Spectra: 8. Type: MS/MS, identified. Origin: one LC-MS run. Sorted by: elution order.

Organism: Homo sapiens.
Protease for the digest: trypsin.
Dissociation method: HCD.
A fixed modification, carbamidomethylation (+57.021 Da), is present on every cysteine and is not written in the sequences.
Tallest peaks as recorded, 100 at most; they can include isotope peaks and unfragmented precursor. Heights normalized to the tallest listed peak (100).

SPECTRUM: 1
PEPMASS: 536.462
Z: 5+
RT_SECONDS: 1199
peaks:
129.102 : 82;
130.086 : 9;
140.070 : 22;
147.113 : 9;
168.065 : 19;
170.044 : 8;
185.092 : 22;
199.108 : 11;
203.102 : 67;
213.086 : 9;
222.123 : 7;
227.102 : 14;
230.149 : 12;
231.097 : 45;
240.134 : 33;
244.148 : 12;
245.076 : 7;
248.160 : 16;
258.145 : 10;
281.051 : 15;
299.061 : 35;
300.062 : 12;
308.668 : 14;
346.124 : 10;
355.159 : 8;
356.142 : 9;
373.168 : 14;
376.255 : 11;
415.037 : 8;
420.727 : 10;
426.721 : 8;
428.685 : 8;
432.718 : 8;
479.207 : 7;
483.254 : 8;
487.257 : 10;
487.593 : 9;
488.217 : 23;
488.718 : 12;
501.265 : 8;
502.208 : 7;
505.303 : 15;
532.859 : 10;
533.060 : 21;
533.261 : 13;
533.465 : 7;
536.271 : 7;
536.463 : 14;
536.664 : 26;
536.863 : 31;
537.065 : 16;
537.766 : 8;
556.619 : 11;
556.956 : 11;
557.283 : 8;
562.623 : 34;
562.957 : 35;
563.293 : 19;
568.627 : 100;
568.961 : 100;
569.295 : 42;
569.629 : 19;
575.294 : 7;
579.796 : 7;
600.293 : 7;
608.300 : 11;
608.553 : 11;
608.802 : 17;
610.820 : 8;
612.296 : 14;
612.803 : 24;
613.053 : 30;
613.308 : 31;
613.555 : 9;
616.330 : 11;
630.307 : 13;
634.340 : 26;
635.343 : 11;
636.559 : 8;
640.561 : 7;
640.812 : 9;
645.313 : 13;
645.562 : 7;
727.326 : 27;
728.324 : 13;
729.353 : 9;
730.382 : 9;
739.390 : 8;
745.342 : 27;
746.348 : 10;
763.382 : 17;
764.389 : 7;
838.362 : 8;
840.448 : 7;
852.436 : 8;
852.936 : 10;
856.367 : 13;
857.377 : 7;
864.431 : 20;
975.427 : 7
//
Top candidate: TEDEKEKDPEEKKEVTEEEKTK
Chance of being right: 0.99
Order not fixed by the main ion series: T1-E2, E4-D8, P9-E10, E11-K12, K13-V15
Ion assignments: y1-H2O (129.102), y1-NH3 (130.086), y1 (147.113), a2 (203.102), b2-H2O (213.086), y2-H2O (230.149), b2 (231.097), y4-H2O++ (244.148), y2 (248.160), y5-H2O++ (308.668), b3 (346.124), int(DEK-H2O) (355.159), int(PEE) (356.142), int(DEK) (373.168), y3 (376.255), y7++ (432.718), b8-H2O++ (479.207), b8++ (488.217), b8++ isotope (488.718), int(KEKD) (501.265), y4 (505.303), prec-H2O^5 (532.859), prec-NH3^5 (533.060), prec-NH3^5 isotope (533.261), prec-NH3^5 2nd isotope (533.465), prec^5 (536.463), prec^5 isotope (536.664), prec^5 2nd isotope (536.863), prec^5 3rd isotope (537.065), y14+++ (568.627), y14+++ isotope (568.961), y14+++ 2nd isotope (569.295), y14+++ 3rd isotope (569.629), y10++ (610.820), y5-H2O (616.330), y5 (634.340), y5 isotope (635.343), y12-H2O++ (730.382), y12++ (739.390), y6 (763.382), y6 isotope (764.389), y14++ (852.436), y14++ isotope (852.936), y7 (864.431), b8 (975.427)

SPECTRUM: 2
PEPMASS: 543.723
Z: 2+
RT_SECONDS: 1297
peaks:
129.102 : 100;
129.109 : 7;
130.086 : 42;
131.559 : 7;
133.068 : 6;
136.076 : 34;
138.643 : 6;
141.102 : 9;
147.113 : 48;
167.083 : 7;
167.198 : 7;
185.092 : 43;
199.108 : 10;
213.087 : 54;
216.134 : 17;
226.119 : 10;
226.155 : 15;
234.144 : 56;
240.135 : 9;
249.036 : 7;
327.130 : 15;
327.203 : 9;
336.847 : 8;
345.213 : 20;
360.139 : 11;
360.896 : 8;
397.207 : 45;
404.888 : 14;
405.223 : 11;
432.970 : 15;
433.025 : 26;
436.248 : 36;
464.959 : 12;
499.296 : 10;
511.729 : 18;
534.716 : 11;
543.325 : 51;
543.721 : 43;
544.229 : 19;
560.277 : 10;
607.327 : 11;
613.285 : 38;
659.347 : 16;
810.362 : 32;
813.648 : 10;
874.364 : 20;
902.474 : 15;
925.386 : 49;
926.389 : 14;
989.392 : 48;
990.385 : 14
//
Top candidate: PDNM(+15.99)SEYSK
Chance of being right: 0.99
Order not fixed by the main ion series: S5-E6
Ion assignments: y1-H2O (129.102), y1-NH3 (130.086), immonium Y (136.076), y1 (147.113), a2 (185.092), b2 (213.087), y2-H2O (216.134), y2 (234.144), b3 (327.130), y3 (397.207), prec-CH4SO++ (511.729), prec-H2O++ (534.716), prec++ (543.721), y5 (613.285), y7-CH4SO (810.362), y7 (874.364), y8-CH4SO (925.386), y8-CH4SO isotope (926.389), y8 (989.392)

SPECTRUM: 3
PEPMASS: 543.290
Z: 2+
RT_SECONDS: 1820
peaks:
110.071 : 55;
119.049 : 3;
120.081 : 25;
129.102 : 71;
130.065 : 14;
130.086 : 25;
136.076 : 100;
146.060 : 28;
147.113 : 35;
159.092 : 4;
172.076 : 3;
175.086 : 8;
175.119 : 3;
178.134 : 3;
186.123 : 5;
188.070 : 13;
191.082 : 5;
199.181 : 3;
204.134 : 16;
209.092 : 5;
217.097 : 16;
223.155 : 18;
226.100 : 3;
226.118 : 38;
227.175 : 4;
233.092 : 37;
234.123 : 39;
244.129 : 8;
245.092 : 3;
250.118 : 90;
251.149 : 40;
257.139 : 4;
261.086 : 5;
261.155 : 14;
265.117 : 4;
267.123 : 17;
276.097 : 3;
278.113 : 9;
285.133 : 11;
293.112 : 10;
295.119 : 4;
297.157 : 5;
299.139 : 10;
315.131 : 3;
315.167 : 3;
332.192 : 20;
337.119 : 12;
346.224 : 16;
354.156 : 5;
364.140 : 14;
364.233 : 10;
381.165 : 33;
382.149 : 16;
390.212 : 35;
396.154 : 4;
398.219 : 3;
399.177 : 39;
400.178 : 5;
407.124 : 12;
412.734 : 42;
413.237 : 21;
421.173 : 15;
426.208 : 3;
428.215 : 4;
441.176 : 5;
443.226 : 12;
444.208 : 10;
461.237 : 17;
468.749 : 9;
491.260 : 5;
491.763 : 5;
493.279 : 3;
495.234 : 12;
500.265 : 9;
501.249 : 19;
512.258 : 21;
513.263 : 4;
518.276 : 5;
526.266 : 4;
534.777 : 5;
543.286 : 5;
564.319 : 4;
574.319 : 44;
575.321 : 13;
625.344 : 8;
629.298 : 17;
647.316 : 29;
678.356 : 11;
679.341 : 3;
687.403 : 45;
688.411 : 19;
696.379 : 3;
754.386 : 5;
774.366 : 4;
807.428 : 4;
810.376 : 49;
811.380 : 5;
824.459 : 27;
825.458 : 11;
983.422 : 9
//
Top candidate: NFHLIQ(+0.98)ANK
Chance of being right: 0.99
Order not fixed by the main ion series: N1-F2
Ion assignments: immonium H (110.071), immonium F (120.081), y1-H2O (129.102), y1-NH3 (130.086), y1 (147.113), a2 (234.123), y2-NH3 (244.129), b2-NH3 (245.092), y2 (261.155), int(Q(+0.98)AN) (315.131), y3-NH3 (315.167), y3 (332.192), int(HLI) (364.233), b3-H2O (381.165), b3-NH3 (382.149), int(FHL) (398.219), b3 (399.177), b3 isotope (400.178), y7++ (412.734), y7++ isotope (413.237), int(IQ(+0.98)AN) (428.215), y4-H2O (443.226), y4-NH3 (444.208), y4 (461.237), int(HLIQ(+0.98)) (493.279), b4-NH3 (495.234), b4 (512.258), b4 isotope (513.263), prec-NH3++ (534.777), prec++ (543.286), y5 (574.319), y5 isotope (575.321), b5 (625.344), y6 (687.403), y6 isotope (688.411), b6 (754.386), y7 (824.459), y7 isotope (825.458)

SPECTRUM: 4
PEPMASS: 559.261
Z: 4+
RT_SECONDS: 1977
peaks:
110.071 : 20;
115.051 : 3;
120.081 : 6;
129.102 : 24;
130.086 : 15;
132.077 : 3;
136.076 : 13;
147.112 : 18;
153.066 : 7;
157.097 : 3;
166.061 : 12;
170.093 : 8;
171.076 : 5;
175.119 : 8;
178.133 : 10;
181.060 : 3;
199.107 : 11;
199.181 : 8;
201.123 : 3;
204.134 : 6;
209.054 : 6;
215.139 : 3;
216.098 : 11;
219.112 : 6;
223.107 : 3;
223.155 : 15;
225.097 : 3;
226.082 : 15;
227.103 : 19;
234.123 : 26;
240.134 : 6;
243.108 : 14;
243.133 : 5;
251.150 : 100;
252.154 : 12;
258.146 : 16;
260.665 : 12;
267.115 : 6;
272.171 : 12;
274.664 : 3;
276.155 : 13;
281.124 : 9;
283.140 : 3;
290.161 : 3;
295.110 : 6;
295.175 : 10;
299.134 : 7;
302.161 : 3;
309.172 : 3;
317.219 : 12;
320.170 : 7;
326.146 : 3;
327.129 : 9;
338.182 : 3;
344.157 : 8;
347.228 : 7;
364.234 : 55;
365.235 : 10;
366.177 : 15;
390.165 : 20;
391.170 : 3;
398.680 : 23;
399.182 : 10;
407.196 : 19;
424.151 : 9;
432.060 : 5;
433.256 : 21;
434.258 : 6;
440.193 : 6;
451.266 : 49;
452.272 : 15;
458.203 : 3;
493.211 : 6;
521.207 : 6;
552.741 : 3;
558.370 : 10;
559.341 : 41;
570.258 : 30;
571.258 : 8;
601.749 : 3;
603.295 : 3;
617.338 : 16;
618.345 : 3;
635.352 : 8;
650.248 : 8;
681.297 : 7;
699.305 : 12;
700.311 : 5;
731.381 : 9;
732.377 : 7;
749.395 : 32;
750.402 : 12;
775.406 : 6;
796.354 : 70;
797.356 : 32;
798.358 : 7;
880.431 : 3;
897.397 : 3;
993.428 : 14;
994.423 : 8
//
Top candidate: LHISPSNMTNQNTPEYMEK
Chance of being right: 0.99
Order not fixed by the main ion series: L1-H2, T9-N12
Ion assignments: immonium H (110.071), y1-H2O (129.102), y1-NH3 (130.086), immonium Y (136.076), y1 (147.112), int(TP) (199.107), int(IS) (201.123), int(TN) (216.098), a2 (223.155), int(PE) (227.103), int(NQ) (243.108), b2 (251.150), b2 isotope (252.154), y2-H2O (258.146), int(YM-CO) (267.115), b5++ (274.664), y2 (276.155), int(PSN-H2O) (281.124), int(YM) (295.110), int(PSN) (299.134), b6-H2O++ (309.172), int(HIS-H2O) (320.170), int(TNQ-H2O) (326.146), int(HIS) (338.182), int(TNQ) (344.157), b3 (364.234), b3 isotope (365.235), y3-NH3 (390.165), y3-NH3 isotope (391.170), y6++ (398.680), y6++ isotope (399.182), y3 (407.196), int(EYM) (424.151), b4-H2O (433.256), b4-H2O isotope (434.258), b4 (451.266), b4 isotope (452.272), int(PEYM) (521.207), y4 (570.258), y4 isotope (571.258), b11-H2O++ (603.295), b6-H2O (617.338), b6-H2O isotope (618.345), b6 (635.352), int(PEYME) (650.248), y5-H2O (681.297), y5 (699.305), y5 isotope (700.311), b7-H2O (731.381), b7-H2O isotope (732.377), b7 (749.395), b7 isotope (750.402), y6 (796.354), y6 isotope (797.356), y6 2nd isotope (798.358), b8 (880.431), y7 (897.397), y8-H2O (993.428), y8-H2O isotope (994.423)

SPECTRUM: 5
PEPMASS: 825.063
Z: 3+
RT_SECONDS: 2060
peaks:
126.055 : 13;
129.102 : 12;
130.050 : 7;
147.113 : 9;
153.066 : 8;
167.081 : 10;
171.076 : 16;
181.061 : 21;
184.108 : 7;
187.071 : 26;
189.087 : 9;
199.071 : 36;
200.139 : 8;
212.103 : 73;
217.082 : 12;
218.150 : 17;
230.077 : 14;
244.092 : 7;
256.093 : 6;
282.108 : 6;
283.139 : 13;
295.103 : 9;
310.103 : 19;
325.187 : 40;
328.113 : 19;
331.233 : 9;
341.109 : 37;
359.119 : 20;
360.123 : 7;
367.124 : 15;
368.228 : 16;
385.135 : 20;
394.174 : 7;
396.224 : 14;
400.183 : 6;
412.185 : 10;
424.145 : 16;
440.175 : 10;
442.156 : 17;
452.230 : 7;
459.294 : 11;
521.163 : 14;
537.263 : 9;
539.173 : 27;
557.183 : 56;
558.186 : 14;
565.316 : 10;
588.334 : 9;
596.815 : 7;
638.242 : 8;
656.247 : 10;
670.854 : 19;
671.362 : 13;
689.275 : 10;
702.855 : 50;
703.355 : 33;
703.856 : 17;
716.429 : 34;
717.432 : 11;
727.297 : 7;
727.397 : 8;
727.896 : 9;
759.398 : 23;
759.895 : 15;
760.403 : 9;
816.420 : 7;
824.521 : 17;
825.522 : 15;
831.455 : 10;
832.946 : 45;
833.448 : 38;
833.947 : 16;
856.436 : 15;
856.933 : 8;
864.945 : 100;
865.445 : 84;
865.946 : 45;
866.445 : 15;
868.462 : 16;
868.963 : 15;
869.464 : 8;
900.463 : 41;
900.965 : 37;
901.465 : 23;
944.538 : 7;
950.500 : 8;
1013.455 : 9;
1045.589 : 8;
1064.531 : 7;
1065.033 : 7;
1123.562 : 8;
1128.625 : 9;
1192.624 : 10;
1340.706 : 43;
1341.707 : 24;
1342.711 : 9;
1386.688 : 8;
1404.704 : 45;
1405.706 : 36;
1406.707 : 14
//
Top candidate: ESEGGDVAPNLPDM(+15.99)TLDKEQIAK
Chance of being right: 0.99
Order not fixed by the main ion series: E1-S2, G4-V7, P12-D13
Ion assignments: y1-H2O (129.102), y1 (147.113), int(PN-CO) (184.108), int(EG) (187.071), a2 (189.087), b2-H2O (199.071), y2-H2O (200.139), int(PN) (212.103), b2 (217.082), y2 (218.150), int(GGD) (230.077), int(EGG) (244.092), int(APN) (283.139), int(PNL) (325.187), b3-H2O (328.113), y3 (331.233), int(EGGD) (359.119), int(PDM(+15.99)) (360.123), b4-H2O (385.135), int(APNL) (396.224), b5-H2O (442.156), y4 (459.294), int(PNLPD) (537.263), b6-H2O (557.183), b6-H2O isotope (558.186), y5 (588.334), y10++ (596.815), b7-H2O (656.247), y12-CH4SO++ (670.854), y12-CH4SO++ isotope (671.362), y12++ (702.855), y12++ isotope (703.355), y12++ 2nd isotope (703.856), y6 (716.429), y6 isotope (717.432), y13-CH4SO++ (727.397), y13-CH4SO++ isotope (727.896), y13++ (759.398), y13++ isotope (759.895), y13++ 2nd isotope (760.403), y14++ (816.420), y7 (831.455), y15-CH4SO++ (832.946), y15-CH4SO++ isotope (833.448), y15-CH4SO++ 2nd isotope (833.947), y15-NH3++ (856.436), y15-NH3++ isotope (856.933), y15++ (864.945), y15++ isotope (865.445), y15++ 2nd isotope (865.946), y15++ 3rd isotope (866.445), y16-CH4SO++ (868.462), y16-CH4SO++ isotope (868.963), y16-CH4SO++ 2nd isotope (869.464), y16++ (900.463), y16++ isotope (900.965), y16++ 2nd isotope (901.465), y8 (944.538), y9 (1045.589), y20++ (1064.531), y20++ isotope (1065.033), y10-CH4SO (1128.625), y10 (1192.624), y12-CH4SO (1340.706), y12-CH4SO isotope (1341.707), y12-CH4SO 2nd isotope (1342.711), y12-H2O (1386.688), y12 (1404.704), y12 isotope (1405.706), y12 2nd isotope (1406.707)

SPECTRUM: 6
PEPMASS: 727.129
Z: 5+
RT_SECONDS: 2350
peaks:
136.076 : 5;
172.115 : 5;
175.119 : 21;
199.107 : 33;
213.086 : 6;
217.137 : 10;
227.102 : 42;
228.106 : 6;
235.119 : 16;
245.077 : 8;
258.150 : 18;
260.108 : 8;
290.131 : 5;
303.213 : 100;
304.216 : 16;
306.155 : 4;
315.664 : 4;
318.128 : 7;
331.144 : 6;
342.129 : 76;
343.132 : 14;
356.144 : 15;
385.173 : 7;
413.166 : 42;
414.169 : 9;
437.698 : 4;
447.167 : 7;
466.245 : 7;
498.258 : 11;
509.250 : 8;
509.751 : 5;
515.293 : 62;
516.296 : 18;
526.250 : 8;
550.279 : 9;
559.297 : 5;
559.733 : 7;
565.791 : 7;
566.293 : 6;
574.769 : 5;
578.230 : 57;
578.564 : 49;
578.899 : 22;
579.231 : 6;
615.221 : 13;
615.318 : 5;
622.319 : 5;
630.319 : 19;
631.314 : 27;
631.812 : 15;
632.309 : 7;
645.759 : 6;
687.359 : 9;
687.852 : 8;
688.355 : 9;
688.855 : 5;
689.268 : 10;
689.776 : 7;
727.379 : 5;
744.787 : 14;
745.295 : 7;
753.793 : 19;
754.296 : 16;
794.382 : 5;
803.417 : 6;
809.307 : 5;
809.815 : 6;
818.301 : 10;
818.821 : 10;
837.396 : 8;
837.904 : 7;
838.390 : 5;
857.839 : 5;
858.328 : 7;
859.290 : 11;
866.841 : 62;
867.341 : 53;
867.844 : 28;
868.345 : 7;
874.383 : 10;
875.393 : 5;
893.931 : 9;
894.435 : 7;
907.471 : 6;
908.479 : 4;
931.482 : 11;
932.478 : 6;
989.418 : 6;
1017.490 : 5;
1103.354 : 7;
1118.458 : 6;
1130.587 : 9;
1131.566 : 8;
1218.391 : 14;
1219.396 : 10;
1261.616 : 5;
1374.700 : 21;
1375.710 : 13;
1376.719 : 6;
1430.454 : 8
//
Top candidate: MLPHAPGVQMQAIPEDAIPEESGDEDEDDPDKR
Chance of being right: 0.99
Order not fixed by the main ion series: M1-A5, P6-V8, M10-A12, P14-A17, P19-E20, G23-D24, E27-D28, P30-D31
Ion assignments: y1 (175.119), int(PE-CO) (199.107), int(DP) (213.086), a2 (217.137), int(PE) (227.102), int(PE) isotope (228.106), int(PH) (235.119), int(ED) (245.077), y4++ (258.150), int(QM) (260.108), y2 (303.213), y2 isotope (304.216), int(PHA) (306.155), y5++ (315.664), int(MQA) (331.144), int(PED) (342.129), int(PED) isotope (343.132), int(PEE) (356.144), int(PEDA) (413.166), int(PEDA) isotope (414.169), y7++ (437.698), b9++ (466.245), y4 (515.293), y4 isotope (516.296), int(PEDAI) (526.250), b5 (550.279), int(PHAPGV) (559.297), y9++ (559.733), y15+++ (578.230), y15+++ isotope (578.564), y15+++ 2nd isotope (578.899), y15+++ 3rd isotope (579.231), int(PEESGD) (615.221), y5 (630.319), b12++ (631.314), b12++ isotope (631.812), b12++ 2nd isotope (632.309), y11++ (645.759), b13++ (687.852), b13++ isotope (688.355), b13++ 2nd isotope (688.855), y12++ (689.268), y12++ isotope (689.776), y13-H2O++ (744.787), y13-H2O++ isotope (745.295), y13++ (753.793), y13++ isotope (754.296), b8 (803.417), y14-H2O++ (809.307), y14-H2O++ isotope (809.815), y15-H2O++ (857.839), y15-NH3++ (858.328), y15++ (866.841), y15++ isotope (867.341), y15++ 2nd isotope (867.844), y15++ 3rd isotope (868.345), y7 (874.383), y7 isotope (875.393), b17++ (893.931), b17++ isotope (894.435), b9 (931.482), b9 isotope (932.478), y8 (989.418), y9 (1118.458), b12 (1261.616), b13 (1374.700), b13 isotope (1375.710), b13 2nd isotope (1376.719)

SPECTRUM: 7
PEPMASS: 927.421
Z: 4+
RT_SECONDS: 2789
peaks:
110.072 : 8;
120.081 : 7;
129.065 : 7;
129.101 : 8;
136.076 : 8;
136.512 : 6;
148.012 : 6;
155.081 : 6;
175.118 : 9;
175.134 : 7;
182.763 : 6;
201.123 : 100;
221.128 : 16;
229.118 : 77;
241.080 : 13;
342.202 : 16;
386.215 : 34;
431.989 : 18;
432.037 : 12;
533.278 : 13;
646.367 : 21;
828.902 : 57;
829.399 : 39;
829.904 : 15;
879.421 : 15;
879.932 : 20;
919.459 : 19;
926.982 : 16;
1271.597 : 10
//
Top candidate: DLLSGEEEEETQSSADDLTPSVTSHEASDLFPNR picked at isotope +1
Chance of being right: 0.90
Order not fixed by the main ion series: D1-L2, S4-L18, P20-E26, A27-D29, P32-N33
Ion assignments: immonium H (110.072), immonium F (120.081), y1 (175.118), a2 (201.123), b2 (229.118), b3 (342.202), y3 (386.215), y4 (533.278), y5 (646.367), y15++ (828.902), y15++ isotope (829.399), y15++ 2nd isotope (829.904), y16++ (879.421), y8 (919.459)

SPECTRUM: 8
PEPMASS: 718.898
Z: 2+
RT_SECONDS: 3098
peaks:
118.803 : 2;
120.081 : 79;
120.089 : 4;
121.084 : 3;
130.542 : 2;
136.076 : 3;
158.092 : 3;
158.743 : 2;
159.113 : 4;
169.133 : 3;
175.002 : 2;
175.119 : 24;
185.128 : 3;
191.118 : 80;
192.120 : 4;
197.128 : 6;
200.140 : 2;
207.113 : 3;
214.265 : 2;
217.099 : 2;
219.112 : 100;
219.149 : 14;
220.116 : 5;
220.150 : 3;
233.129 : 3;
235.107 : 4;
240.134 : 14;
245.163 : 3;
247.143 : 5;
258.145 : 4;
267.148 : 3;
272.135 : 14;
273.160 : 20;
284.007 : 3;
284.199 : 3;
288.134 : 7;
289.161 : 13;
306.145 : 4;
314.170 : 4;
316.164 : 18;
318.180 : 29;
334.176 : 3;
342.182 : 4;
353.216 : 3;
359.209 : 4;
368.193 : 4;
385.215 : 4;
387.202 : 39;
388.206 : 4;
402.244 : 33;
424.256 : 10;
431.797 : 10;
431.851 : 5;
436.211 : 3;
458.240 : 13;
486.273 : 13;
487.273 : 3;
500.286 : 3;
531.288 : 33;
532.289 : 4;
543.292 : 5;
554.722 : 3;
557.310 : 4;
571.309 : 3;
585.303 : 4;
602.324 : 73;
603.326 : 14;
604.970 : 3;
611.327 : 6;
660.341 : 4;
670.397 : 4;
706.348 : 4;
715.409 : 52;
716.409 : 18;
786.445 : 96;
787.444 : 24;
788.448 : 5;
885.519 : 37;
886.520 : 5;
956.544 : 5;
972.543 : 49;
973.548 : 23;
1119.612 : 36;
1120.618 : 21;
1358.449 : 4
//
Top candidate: AFVFSVALAEINR
Chance of being right: 0.99
Order not fixed by the main ion series: A1-F2
Ion assignments: immonium F (120.081), immonium F isotope (121.084), y1-NH3 (158.092), y1 (175.119), int(AL) (185.128), a2 (191.118), a2 isotope (192.120), int(FS-CO) (207.113), int(FS-H2O) (217.099), b2 (219.112), int(FV-CO) (219.149), b2 isotope (220.116), int(FV-CO) isotope (220.150), int(FS) (235.107), int(SVA-H2O) (240.134), int(FV) (247.143), int(SVA) (258.145), y2-NH3 (272.135), int(VAL) (284.199), y2 (289.161), int(LAE) (314.170), int(VFS-H2O) (316.164), b3 (318.180), int(VFS) (334.176), y3-NH3 (385.215), y3 (402.244), y4 (531.288), y4 isotope (532.289), y5-NH3 (585.303), y5 (602.324), y5 isotope (603.326), y6 (715.409), y6 isotope (716.409), y7 (786.445), y7 isotope (787.444), y7 2nd isotope (788.448), y8 (885.519), y8 isotope (886.520), y9 (972.543), y9 isotope (973.548), y10 (1119.612), y10 isotope (1120.618)